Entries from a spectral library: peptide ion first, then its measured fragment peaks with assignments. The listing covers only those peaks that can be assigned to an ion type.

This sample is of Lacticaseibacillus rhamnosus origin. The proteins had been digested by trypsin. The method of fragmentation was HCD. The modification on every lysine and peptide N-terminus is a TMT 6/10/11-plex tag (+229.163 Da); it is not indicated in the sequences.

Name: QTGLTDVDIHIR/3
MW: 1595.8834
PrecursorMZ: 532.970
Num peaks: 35
110.071 18 immonium H
175.119 27 y1
187.108 12 int(DV-CO)
189.087 4 int(TD-CO)
213.135 14 y3++
215.103 6 int(DV)
217.082 18 int(TD)
230.171 11 cleaved tag
251.149 8 int(IH)
269.676 13 y4++
288.203 18 y2
327.189 8 y5++
330.235 5 a1
358.228 13 b1
366.177 5 int(DIH)
376.724 7 y6++
408.236 7 y3-NH3
425.262 37 y3
441.266 5 b2-H2O
459.276 15 b2
488.303 4 a3
516.298 100 b3
521.319 4 y4-NH3
538.346 50 y4
601.386 17 a4
629.382 56 b4
636.348 7 y5-NH3
653.373 70 y5
730.430 9 b5
752.442 24 y6
827.444 4 b6-H2O
845.456 51 b6
867.468 37 y7
968.517 16 y8
1059.551 15 b8
Posterior probability: 0.99

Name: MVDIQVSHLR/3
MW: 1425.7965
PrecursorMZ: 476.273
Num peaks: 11
110.071 12 immonium H
175.119 16 y1
361.210 13 b1
425.260 11 y3
512.294 47 y4
575.307 100 b3
611.364 38 y5
688.388 28 b4
722.397 15 y6-NH3
739.421 20 y6
816.450 10 b5
Posterior probability: 0.99

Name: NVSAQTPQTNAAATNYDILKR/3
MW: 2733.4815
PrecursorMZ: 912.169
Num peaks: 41
175.119 26 y1
226.119 16 int(PQ)
230.170 21 cleaved tag
287.135 6 int(SAQ)
309.156 11 int(QTP-H2O)
327.165 15 int(QTP)
344.213 26 b1
379.776 51 y4++
415.286 14 a2
443.281 23 b2
512.246 9 int(PQTNA)
530.314 24 b3
601.352 29 b4
626.367 7 y8++
645.461 6 y3
697.405 11 y10++
729.409 52 b5
732.922 6 y11++
758.546 10 y4
789.943 9 y12++
802.458 9 a6
812.447 6 b6-H2O
830.457 100 b6
840.467 11 y13++
873.571 8 y5
906.166 16 precursor-H2O+++
906.495 60 precursor-NH3+++
944.516 6 y15-NH3++
953.023 40 y15++
1003.548 14 y16++
1036.637 6 y6
1055.564 9 b8
1103.099 8 y18++
1146.611 18 y19++
1150.682 13 y7
1251.726 16 y8
1322.763 23 y9
1393.789 15 y10
1464.837 7 y11
1578.875 10 y12
1679.931 8 y13
Posterior probability: 0.99